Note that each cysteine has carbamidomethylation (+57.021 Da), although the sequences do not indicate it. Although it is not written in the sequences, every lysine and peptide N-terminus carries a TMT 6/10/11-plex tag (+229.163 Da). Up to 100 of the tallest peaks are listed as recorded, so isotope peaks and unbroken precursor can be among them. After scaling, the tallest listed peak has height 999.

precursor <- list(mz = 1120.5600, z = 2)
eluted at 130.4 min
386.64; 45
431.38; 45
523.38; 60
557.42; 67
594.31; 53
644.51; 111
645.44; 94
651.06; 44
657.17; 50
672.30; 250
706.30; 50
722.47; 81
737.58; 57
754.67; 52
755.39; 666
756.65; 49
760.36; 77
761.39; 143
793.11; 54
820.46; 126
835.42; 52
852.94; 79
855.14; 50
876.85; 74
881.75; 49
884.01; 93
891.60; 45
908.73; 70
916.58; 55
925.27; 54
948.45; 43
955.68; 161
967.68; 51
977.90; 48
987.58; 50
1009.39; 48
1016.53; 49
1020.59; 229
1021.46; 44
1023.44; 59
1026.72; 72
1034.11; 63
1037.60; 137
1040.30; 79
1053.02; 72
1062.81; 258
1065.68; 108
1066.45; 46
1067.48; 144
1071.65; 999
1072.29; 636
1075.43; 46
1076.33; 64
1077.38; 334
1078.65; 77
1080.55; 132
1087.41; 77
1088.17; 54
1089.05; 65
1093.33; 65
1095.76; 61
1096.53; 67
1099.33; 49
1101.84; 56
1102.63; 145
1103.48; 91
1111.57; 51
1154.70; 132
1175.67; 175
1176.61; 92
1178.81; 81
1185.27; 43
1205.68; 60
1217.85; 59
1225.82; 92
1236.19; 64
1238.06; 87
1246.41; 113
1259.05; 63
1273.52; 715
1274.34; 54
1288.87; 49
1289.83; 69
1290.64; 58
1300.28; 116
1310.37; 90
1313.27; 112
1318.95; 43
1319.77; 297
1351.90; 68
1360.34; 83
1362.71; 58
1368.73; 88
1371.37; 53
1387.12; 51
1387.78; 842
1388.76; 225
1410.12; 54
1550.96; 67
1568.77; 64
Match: VDIDT[+79.9663]PDINIEGSEGK
Match confidence: 0.99
Also possible: none in contention
Modifications: phosphorylation on T5 | Formula: C87[13C]8H157N20[15N]2O37P | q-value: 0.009 | Order not fixed by the main ion series: V1-I3, P6-D7, I10-E11, G12-K16
Fragment assignments: b3 (557.42), a4 (644.51), b4 (672.30), y5 (706.30), b5-H3PO4 (755.39), y7 (948.45), b7-H3PO4 (967.68), a7 (1037.60), y8 (1062.81), b7 (1065.68), precursor-H3PO4²⁺ (1071.65), b8-H3PO4 (1080.55), y9 (1175.67), y9 M+1 (1176.61), b8 (1178.81), y11 (1387.78), y12 (1568.77)

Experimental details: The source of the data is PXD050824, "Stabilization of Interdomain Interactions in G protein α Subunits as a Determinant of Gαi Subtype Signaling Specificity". The specimen is from Homo sapiens. The proteins were cleaved with trypsin. The mass spectrometer used was Orbitrap Fusion, with CID as the fragmentation method. Fragment tolerance: 0.5 m/z.